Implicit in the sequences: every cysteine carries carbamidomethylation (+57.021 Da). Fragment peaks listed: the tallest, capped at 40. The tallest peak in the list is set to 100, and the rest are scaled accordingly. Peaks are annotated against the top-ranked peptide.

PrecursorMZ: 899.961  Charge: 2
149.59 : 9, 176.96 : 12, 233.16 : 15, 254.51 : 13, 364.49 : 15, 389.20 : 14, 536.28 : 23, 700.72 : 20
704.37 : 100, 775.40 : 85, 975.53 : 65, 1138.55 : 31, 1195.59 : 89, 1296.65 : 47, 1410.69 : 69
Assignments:
704.37  y(6)
1195.59  y(11)
775.40  y(7)
1410.69  y(13)
975.53  y(9)
1296.65  y(12)
536.28  y(4)
233.16  a(2)
Call: FIQNTGYSIAPAPTYR
Est. probability: 90%
Elemental formula: C83H123N21O24
Theoretical neutral mass: 1797.9050 Da
Source protein: Smrter, isoform G (Smr, M9PGZ8)
Protein positions: 317-332
Species: Drosophila melanogaster
Order not fixed by the main ion series: F1-Q3, G6-Y7, S8-I9, P11-A12, P13-R16

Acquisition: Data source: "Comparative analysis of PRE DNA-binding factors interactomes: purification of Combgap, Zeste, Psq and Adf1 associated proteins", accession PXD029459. The sample was prepared from Drosophila melanogaster. The sample: strain: S2 cells; material: nuclear extract; extract: immunoprecipitation eluate. The enzyme used for digestion was trypsin. Data were collected on Orbitrap Fusion Lumos.